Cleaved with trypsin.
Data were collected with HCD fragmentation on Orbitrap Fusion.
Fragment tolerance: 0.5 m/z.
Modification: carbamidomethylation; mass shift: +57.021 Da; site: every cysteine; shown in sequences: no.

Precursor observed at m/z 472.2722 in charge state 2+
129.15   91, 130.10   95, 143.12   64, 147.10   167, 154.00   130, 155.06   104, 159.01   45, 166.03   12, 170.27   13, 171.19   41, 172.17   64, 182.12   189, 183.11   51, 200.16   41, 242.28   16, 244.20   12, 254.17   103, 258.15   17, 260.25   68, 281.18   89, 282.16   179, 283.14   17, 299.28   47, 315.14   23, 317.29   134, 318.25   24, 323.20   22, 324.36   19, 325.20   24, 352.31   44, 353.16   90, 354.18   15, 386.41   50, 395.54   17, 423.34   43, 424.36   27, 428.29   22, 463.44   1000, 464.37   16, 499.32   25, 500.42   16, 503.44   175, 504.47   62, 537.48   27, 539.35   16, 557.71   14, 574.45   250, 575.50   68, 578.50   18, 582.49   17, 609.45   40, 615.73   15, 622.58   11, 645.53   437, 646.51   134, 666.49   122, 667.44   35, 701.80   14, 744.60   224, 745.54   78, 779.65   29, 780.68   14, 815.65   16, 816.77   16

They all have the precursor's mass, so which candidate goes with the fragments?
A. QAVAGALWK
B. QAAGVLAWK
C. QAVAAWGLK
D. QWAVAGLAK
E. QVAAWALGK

Best fit: C
Matched b and y ions stand at 8 for A, 4 for B, 11 for C, 4 for D and 7 for E.

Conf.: high
Ions assigned: 147.10 y1+; 260.25 y2+; 317.29 y3+; 503.44 y4+; 574.45 y5+; 645.53 y6+; 744.60 y7+; 200.16 b2+; 129.15 y1-H2O+; 130.10 y1-NH3+; 182.12 b2-H2O+; 281.18 b3-H2O+; 282.16 b3-NH3+; 352.31 b4-H2O+; 423.34 b5-H2O+; 609.45 b6-H2O+; 666.49 b7-H2O+; 779.65 b8-H2O+; 172.17 a2+; 463.44 p-H2O++; 504.47 y4+ M+1; 575.50 y5+ M+1; 646.51 y6+ M+1; 745.54 y7+ M+1; 780.68 b8-H2O+ M+1